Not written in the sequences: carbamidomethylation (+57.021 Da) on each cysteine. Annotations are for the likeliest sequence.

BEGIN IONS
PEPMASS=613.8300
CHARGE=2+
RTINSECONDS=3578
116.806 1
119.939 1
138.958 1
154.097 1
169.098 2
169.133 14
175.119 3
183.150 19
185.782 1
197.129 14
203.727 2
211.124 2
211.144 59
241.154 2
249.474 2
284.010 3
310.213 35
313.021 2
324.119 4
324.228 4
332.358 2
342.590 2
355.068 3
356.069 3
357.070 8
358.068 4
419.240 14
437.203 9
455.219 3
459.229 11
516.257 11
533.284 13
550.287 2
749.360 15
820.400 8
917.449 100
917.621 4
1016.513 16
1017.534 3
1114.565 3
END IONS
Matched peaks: y1 at 175.119, y3 at 419.240, y4 at 533.284, y6 at 749.360, y7 at 820.400, y8 at 917.449, y8^2 at 459.229, y9 at 1016.513, b2 at 211.144, b3 at 310.213, y4-17 at 516.257, a2 at 183.150, internal PA at 169.098, internal PV-28 at 169.133, internal PV at 197.129
Likeliest peptide: IPVPASENPFR
Chance of being right: 99%
Molecular formula: C56H87N15O16; Theoretical neutral mass: 1225.6455 Da; Error: -0.1 ppm; Matched intensity: 82%; Bonds covered: 7 of 10; Taxon: Homo sapiens; Measured neutral mass: 1225.645 Da; Stretches of unproven order: I1-P2, S6-E7, P9-F10

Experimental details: The sample was prepared from Homo sapiens. Fragmented by HCD.